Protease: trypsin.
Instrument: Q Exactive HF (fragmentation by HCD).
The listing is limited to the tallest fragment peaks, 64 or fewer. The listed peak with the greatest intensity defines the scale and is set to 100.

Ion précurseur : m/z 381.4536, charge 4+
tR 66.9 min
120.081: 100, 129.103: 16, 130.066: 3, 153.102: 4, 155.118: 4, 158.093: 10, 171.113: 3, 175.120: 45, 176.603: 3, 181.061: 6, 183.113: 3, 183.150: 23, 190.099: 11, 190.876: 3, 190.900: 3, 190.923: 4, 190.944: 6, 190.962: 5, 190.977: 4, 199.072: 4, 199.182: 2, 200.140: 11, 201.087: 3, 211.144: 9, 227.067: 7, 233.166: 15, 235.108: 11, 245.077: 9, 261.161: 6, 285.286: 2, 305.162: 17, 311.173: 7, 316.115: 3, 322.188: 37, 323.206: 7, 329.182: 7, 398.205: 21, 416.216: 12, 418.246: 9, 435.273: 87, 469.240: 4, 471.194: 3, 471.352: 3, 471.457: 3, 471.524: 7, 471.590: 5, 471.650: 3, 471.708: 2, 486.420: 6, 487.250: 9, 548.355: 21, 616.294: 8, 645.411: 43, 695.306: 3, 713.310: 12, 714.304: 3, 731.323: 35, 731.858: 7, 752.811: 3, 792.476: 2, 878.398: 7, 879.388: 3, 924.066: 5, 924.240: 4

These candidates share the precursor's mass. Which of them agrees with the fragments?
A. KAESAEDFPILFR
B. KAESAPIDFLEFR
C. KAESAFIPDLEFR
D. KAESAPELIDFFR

Option A: KAESAEDFPILFR.

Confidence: 0.99
Peak labels: F immonium (120.081), y1-NH3 (158.093), y1 (175.120), b2-NH3 (183.113), int. PI-CO (183.150), b2 (200.140), int. AE (201.087), int. PI (211.144), int. ED-H2O (227.067), int. LF-CO (233.166), int. ED (245.077), int. LF (261.161), y2-NH3 (305.162), b3-H2O (311.173), int. AED (316.115), y2 (322.188), y5++ (323.206), b3 (329.182), b4-H2O (398.205), b4 (416.216), y3-NH3 (418.246), y3 (435.273), b5-H2O (469.240), b5 (487.250), y4 (548.355), b6 (616.294), y5 (645.411), b7-H2O (713.310), b7-NH3 (714.304), b7 (731.323), y6 (792.476), b8 (878.398)